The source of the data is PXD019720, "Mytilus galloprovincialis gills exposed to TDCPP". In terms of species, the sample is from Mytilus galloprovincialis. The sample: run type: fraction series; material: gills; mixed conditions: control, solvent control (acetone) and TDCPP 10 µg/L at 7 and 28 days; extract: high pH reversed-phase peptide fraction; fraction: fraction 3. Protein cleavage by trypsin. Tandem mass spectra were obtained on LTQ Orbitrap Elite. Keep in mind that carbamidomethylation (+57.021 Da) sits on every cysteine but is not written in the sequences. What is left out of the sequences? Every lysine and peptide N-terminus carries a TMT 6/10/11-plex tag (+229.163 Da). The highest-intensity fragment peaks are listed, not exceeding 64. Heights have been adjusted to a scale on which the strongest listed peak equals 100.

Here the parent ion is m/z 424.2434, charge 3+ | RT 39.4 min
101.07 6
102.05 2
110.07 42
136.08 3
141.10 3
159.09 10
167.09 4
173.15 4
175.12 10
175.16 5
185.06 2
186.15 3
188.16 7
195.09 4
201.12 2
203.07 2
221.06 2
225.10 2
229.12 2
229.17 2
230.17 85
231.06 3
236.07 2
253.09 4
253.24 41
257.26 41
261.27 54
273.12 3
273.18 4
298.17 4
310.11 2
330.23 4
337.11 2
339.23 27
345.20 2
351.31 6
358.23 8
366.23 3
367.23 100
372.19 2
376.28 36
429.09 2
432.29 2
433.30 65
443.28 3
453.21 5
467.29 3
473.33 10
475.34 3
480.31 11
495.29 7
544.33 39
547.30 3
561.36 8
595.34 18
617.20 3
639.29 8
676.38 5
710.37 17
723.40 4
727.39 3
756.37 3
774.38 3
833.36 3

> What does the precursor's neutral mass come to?
Neutral mass: 1269.708 Da; formula: (m/z − 1.00728) × 3.

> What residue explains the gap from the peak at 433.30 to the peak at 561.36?
The distance between the peaks is 128.06, which fits the residue mass of glutamine (Q), 128.06.

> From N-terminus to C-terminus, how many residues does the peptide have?
The peptide has 7 residues.

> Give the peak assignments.
367.23 b1
230.17 cleaved tag
433.30 y2
110.07 H immonium
544.33 y3-NH3
376.28 y1
339.23 a1
595.34 b3
710.37 b4
480.31 b2
561.36 y3
101.07 Q immonium
676.38 y4
298.17 b3^2+
231.06 internal DD
774.38 y5-NH3
201.12 internal LD-CO
203.07 internal DD-CO
229.12 internal LD

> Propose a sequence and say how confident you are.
{"HLDDQGK": "98%"}

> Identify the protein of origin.
adenylate kinase (MGAL_10B065799, A0A8B6BEU5), residues 605 to 611.

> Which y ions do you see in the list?
y1, y2, y3 and y4.

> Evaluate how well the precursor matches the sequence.
The error is +0.1 ppm relative to the theoretical m/z of 424.2434.

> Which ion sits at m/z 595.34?
m/z 595.34 is assigned as b3, that is, the first 3 residues (HLD), charge 1+.